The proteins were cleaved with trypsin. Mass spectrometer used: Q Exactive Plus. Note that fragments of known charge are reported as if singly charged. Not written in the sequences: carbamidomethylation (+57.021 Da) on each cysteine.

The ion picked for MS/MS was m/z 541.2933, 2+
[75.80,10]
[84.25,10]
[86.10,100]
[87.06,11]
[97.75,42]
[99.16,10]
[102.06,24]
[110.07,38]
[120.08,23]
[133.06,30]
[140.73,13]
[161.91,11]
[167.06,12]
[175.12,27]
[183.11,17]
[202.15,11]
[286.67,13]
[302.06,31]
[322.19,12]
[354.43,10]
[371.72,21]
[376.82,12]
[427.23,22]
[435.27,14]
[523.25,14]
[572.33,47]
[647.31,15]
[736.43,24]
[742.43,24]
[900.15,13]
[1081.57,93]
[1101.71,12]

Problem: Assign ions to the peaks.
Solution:
175.12  y1
322.19  y2
435.27  y3
572.33  y4
286.67  y4(2+)
742.43  y6
371.72  y6(2+)
647.31  b6
427.23  y7-H2O(2+)
183.11  a2
1081.57  parent
86.10  imm(L/I)
102.06  imm(E)
110.07  imm(H)
120.08  imm(F)

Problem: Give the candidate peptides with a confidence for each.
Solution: (pyro)-QVEGLHLFR
Match confidence: secure
Lower-ranked matches: nothing close

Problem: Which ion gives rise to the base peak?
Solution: The peak at m/z 86.10 belongs to imm(L/I), i.e. the immonium ion of leucine or isoleucine.

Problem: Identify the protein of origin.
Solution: Methylamine utilization protein MauG (BKM63_04990, A0A1J7CPW4), residues 232 to 240; it is shared, with other genes numbering 1.

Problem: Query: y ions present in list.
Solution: y1, y2, y3, y4 and y6.